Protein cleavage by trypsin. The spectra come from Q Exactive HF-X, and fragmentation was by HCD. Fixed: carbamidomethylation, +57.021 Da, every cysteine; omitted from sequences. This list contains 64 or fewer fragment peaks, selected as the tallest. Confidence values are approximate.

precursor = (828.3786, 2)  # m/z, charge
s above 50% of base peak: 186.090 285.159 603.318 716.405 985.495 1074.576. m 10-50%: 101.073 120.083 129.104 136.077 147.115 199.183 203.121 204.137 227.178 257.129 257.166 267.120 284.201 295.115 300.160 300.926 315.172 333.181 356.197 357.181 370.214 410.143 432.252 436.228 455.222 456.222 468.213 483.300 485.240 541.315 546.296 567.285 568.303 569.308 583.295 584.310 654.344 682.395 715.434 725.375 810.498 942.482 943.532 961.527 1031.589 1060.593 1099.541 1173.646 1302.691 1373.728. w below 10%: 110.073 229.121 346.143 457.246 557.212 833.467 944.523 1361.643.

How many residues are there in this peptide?
Length: 14 residues.

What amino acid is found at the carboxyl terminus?
K = lysine.

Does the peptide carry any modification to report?
Yes. Mods: oxidation on M1.

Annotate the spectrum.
{"120.08": "imm F", "129.10": "y1-H2O", "136.08": "imm Y", "147.12": "y1", "267.12": "a2", "295.12": "b2", "346.14": "b3-CH4SO", "410.14": "b3", "436.23": "y4", "557.21": "b4", "583.30": "y5", "725.38": "y7", "985.50": "y9", "1099.54": "y10", "1361.64": "y12"}

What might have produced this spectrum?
{"M[Oxidation]FDFNPYAAFGMTK": "almost certain, 99%"}

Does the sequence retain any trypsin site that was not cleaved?
No missed cleavages.